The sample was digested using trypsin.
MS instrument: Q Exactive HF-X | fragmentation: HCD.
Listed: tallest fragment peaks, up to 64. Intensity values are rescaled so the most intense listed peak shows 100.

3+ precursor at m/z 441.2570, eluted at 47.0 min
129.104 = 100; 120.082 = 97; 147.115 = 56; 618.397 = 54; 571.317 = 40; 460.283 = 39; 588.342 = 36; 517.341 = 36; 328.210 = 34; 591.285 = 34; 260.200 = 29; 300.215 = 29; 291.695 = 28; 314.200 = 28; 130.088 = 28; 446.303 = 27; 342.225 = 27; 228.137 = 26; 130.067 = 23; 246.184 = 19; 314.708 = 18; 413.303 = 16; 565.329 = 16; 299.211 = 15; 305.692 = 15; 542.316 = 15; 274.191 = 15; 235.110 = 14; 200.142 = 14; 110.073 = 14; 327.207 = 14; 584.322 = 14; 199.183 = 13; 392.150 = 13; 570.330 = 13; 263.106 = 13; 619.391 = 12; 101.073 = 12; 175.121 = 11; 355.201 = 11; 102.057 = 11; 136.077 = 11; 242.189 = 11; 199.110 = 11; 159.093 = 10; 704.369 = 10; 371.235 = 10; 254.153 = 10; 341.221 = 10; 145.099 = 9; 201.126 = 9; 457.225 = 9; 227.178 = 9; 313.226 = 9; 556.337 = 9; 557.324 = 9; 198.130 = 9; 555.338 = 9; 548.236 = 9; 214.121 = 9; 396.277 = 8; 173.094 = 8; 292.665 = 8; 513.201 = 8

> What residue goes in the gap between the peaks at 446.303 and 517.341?
The difference is 71.038, which corresponds to alanine (A), residue mass 71.037.

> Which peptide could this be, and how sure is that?
AKFN[Deamidated]EITASLVK
Certainty: good
Next best: none close

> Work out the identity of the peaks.
y1-H2O 129.104, Imm-F 120.082, y1 147.115, y5 517.341, b5 591.285, y1-NH3 130.088, y4 446.303, y2 246.184, b2 200.142, internal FN[Deamidated]E 392.150, Imm-E 102.057, b6 704.369, internal ASLV 371.235